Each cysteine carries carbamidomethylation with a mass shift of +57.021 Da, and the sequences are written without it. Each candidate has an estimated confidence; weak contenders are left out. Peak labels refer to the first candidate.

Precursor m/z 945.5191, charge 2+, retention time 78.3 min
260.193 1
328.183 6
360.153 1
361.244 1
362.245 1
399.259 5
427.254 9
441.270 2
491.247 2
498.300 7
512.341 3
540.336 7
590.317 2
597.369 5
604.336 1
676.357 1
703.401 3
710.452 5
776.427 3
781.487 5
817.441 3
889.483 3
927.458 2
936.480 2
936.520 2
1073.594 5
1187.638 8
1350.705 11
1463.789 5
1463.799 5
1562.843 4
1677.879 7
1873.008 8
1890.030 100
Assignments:
260.19  y(2)+ +IK
361.24  y(3)+ +T
498.30  y(4)+ +H
597.37  y(5)+ +V
710.45  y(6)+ +L
781.49  y(7)+ +A
1073.59  y(9)+ +EY
1187.64  y(10)+ +N
1350.71  y(11)+ +Y
1463.79  y(12)+ +L
1562.84  y(13)+ +V
1677.88  y(14)+ +D
328.18  b(3)+ +IVD
427.25  b(4)+ +V
540.34  b(5)+ +L
703.40  b(6)+ +Y
817.44  b(7)+ +N
399.26  a(4)+
512.34  a(5)+
936.52  prec-H2O++
1890.03  prec+
491.25  internal-DVLY
Best candidate: IVDVLYNEYALVHTIK - confident
Molecular formula: C89H140N20O25; Calculated mass: 1889.0299 Da; Precursor mass error: -3.3 ppm; Share of listed intensity explained: 87%; Order taken from the database: I1-V2, E8-Y9, I15-K16

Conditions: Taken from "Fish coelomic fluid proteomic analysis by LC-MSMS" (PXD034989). Cleavage enzyme: trypsin. Data were collected on timsTOF Pro.